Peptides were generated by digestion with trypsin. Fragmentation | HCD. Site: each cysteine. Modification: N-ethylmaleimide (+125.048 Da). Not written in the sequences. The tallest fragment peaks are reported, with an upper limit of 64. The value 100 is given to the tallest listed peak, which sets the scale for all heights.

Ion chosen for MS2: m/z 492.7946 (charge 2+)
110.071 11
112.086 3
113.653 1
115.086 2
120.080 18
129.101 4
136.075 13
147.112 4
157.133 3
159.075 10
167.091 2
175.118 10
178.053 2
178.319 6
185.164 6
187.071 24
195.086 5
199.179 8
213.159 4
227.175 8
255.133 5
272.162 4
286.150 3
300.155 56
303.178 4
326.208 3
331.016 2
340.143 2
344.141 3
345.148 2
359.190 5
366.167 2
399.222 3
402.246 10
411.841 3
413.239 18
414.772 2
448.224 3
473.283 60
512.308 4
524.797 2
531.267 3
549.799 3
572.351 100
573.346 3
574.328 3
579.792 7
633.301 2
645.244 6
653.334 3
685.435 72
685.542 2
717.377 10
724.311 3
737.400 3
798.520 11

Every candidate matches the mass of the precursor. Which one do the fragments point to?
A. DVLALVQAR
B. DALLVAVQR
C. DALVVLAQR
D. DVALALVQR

B; DALLVAVQR.

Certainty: 99%
Annotation:
175.118,y1
303.178,y2
402.246,y3
473.283,y4
572.351,y5
685.435,y6
798.520,y7
187.071,b2
300.155,b3
413.239,b4
512.308,b5
286.150,y2-17
159.075,a2
272.162,a3
185.164,internal LV-28
199.179,internal LL-28
213.159,internal LV
227.175,internal LL
112.086,imm(R-17)